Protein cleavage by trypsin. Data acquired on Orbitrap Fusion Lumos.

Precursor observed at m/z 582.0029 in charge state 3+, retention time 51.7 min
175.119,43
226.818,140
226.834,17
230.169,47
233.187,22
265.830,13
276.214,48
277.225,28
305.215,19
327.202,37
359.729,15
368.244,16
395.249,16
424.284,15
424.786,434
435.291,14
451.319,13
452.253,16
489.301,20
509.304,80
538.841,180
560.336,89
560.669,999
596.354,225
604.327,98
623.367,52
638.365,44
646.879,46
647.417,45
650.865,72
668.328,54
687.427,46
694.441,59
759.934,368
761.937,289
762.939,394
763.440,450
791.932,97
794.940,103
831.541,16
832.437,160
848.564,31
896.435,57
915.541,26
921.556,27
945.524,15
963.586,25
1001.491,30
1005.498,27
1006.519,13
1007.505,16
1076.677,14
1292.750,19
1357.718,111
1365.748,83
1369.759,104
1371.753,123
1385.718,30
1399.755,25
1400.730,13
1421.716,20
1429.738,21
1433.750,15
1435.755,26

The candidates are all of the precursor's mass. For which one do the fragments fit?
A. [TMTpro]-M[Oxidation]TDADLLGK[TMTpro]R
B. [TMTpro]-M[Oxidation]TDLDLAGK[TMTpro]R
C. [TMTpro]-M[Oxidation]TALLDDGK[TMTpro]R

[TMTpro]-M[Oxidation]TDLDLAGK[TMTpro]R (B). Looking at matched b and y ions, we get 8 for A, 13 for B and 5 for C.

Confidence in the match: confident, 99%
Fragment ions: 175.119 -> y1+ | 305.215 -> intact tag | 359.729 -> y4-NH3++ | 368.244 -> y4++ | 424.786 -> y5++ | 452.253 -> b1+ | 489.301 -> b2-CH4SO+ | 538.841 -> y7++ | 560.669 -> prec-CH4SO+++ | 596.354 -> y8++ | 604.327 -> b3-CH4SO+ | 638.365 -> y9-NH3++ | 646.879 -> y9++ | 647.417 -> y3-NH3+ | 668.328 -> b3+ | 831.541 -> y5-NH3+ | 832.437 -> b5-CH4SO+ | 848.564 -> y5+ | 896.435 -> b5+ | 945.524 -> b6-CH4SO+ | 963.586 -> y6+ | 1076.677 -> y7+ | 1292.750 -> y9+